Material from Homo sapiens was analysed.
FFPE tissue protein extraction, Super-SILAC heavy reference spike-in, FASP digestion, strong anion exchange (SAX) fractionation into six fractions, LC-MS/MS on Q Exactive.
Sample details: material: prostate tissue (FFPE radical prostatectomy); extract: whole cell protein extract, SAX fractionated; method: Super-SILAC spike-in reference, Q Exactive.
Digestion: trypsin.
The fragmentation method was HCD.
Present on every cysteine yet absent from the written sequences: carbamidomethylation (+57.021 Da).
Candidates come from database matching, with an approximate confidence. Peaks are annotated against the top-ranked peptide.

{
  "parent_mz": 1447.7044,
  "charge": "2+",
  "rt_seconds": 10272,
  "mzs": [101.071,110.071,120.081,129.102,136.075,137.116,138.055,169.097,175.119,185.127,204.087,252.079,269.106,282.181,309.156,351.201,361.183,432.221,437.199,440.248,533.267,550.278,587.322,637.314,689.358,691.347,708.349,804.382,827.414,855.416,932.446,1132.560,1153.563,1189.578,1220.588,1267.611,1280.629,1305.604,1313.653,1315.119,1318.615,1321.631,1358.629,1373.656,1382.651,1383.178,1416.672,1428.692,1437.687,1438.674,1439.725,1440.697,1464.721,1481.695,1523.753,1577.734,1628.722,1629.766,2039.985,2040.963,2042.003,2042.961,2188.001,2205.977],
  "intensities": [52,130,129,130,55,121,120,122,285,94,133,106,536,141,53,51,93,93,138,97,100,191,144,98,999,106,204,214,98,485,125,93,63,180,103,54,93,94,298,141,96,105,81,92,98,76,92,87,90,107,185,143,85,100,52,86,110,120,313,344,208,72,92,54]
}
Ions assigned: 175.119 y1+, 361.183 y3+, 432.221 y4+, 533.267 y5+, 689.358 y7+, 804.382 y8+, 932.446 y9+, 1132.560 y11+, 1189.578 y12+, 1318.615 y13+, 1481.695 y14+, 2039.985 y19+, 1313.653 y25++, 269.106 b2+, 437.199 b4+, 550.278 b5+, 637.314 b6+, 708.349 b7+, 855.416 b8+, 1153.563 b11+, 1267.611 b24++, 1220.588 y23-H2O++, 1373.656 y26-NH3++, 2188.001 b20-H2O+, 1438.674 parent-H2O++, 169.097 internal-PA, 185.127 internal-AL, 282.181 internal-PAL, 440.248 internal-PALSA, 587.322 internal-PALSAF, 101.071 imm. Q, 110.071 imm. H, 120.081 imm. F, 136.075 imm. Y
Putative peptide: MHPALSAFPSNIFYEGSLQN(deam)GVTAADR (0.99)
PTMs: deamidation on N20
Molecular formula: C128H192N34O41S
Monoisotopic mass: 2893.3705 Da
Explained intensity: 65%
Cleavages seen: 18 of 26
Order not shown by the fragments: M1-H2, P3-A4, P9-N11, I12-F13, S17-L18, G21-V22, A25-D26